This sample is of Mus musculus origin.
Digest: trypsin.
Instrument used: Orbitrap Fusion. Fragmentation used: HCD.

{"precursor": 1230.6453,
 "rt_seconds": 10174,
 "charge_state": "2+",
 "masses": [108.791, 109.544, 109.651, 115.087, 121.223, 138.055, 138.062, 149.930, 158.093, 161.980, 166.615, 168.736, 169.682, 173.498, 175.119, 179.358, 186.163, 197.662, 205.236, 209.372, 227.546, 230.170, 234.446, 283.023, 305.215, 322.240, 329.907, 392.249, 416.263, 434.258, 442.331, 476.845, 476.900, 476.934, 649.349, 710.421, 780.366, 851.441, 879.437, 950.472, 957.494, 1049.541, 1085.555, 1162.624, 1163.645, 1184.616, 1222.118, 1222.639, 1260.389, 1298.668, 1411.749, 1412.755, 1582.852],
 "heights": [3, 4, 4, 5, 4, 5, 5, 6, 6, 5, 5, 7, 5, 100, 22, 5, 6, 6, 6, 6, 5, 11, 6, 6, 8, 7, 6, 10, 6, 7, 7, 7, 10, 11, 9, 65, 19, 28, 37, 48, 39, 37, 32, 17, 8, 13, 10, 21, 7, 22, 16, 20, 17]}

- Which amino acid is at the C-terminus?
  Arginine, i.e. R.

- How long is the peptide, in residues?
  The peptide is 22 residues long.

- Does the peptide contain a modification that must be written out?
  Yes. Modification list: a TMTpro tag on the N-terminus and carbamidomethylation on C3.

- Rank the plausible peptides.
  [+304.2071]-SNC[+57.0215]NVAVINVGAPAAGMNAAVR
Conf.: confident

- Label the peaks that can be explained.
  158.093 [y1-NH3], 175.119 [y1], 305.215 [intact tag], 392.249 [b1], 416.263 [y4], 780.366 [b4], 851.441 [a5], 879.437 [b5], 950.472 [b6], 957.494 [y10], 1049.541 [b7], 1085.555 [y12], 1162.624 [b8], 1184.616 [y13], 1298.668 [y14], 1411.749 [y15], 1412.755 [y15+i], 1582.852 [b13-H2O]

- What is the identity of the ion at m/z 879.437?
  The signal at m/z 879.437 corresponds to b5, namely the first 5 residues (SNCNV), charge 1+.

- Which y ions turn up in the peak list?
  y1, y4, y10, y12, y13, y14 and y15.

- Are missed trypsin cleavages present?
  Missed sites: 0.

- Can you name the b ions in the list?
  b1, b4, b5, b6, b7 and b8.